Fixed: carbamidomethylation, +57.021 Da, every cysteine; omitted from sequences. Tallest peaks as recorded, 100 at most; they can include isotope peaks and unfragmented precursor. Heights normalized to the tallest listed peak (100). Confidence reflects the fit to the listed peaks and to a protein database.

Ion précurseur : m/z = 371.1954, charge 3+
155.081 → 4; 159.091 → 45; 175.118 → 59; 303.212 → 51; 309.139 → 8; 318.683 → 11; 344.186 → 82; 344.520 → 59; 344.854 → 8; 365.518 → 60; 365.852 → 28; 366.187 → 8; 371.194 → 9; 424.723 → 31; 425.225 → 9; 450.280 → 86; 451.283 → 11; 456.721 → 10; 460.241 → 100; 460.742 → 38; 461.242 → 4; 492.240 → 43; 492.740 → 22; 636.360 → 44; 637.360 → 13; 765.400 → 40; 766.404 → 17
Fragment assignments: [(460.241, "y7-64(2+)"), (450.280, "y3"), (365.518, "parent-17(3+)"), (175.118, "y1"), (303.212, "y2"), (159.091, "imm W"), (636.360, "y4"), (492.240, "y7(2+)"), (765.400, "y5"), (460.742, "y7-64(2+) M+1"), (424.723, "y6-64(2+)"), (365.852, "parent-17(3+) M+1"), (492.740, "y7(2+) M+1"), (766.404, "y5 M+1"), (637.360, "y4 M+1"), (318.683, "y4(2+)"), (451.283, "y3 M+1"), (456.721, "y6(2+)"), (371.194, "parent(3+)"), (425.225, "y6-64(2+) M+1"), (366.187, "parent-17(3+) M+2"), (461.242, "y7-64(2+) M+2")]
Call: KAM[+15.9949]EWFKR (prob. 99%)
Chemical formula: C51H78N14O12S; Theoretical neutral mass: 1110.5644 Da; Precursor error: -0.1 ppm; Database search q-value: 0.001; Measured neutral mass: 1110.564 Da

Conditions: Proteolysis: trypsin. The peptides were measured on Q Exactive.